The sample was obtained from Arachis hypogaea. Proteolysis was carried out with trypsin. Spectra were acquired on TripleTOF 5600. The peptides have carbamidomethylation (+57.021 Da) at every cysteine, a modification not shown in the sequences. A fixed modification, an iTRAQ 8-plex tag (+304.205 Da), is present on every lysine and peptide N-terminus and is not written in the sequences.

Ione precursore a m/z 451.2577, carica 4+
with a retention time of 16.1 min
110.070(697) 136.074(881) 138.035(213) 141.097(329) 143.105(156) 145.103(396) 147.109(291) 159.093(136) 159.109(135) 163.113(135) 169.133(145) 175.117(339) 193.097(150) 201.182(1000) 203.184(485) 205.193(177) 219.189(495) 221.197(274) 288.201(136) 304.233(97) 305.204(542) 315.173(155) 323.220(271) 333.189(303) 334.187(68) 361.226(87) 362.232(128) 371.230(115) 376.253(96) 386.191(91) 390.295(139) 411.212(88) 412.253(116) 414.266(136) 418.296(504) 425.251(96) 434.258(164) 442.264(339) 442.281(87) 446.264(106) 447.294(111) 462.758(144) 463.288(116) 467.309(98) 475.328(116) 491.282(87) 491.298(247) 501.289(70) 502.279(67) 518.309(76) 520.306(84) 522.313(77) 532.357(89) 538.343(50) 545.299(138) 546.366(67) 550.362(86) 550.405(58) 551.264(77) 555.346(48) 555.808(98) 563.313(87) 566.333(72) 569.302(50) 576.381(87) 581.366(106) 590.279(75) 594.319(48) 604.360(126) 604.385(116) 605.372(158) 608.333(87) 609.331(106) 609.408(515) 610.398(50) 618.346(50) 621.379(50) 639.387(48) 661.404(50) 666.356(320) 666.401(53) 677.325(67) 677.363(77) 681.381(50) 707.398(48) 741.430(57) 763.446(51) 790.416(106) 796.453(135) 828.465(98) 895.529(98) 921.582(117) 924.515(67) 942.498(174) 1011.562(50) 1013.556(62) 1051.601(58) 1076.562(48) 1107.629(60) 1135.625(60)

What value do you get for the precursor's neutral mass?
1801.002 Da, which is the difference m/z − 1.00728 multiplied by 4.

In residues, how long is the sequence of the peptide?
Residue count: 15.

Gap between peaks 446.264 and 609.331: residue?
Gap of 163.067 observed, consistent with residue mass 163.063 for tyrosine (Y).

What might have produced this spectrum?
HPVAGTGVIGYIGTR (0.99)

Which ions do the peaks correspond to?
immonium H (110.070), immonium Y (136.074), y1 (175.117), y3-H2O (315.173), y3 (333.189), a1 (414.266), b6-H2O++ (425.251), b6++ (434.258), b1 (442.264), y4 (446.264), b7++ (462.758), y5 (609.331), a3 (610.398), y6 (666.356), b7 (924.515), y11-NH3 (1076.562)

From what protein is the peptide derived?
Peptidase M20 dimerisation domain-containing protein (Ahy_B09g095086, A0A444XDA0), residues 120 to 134; the same sequence is also encoded elsewhere (other genes: 1).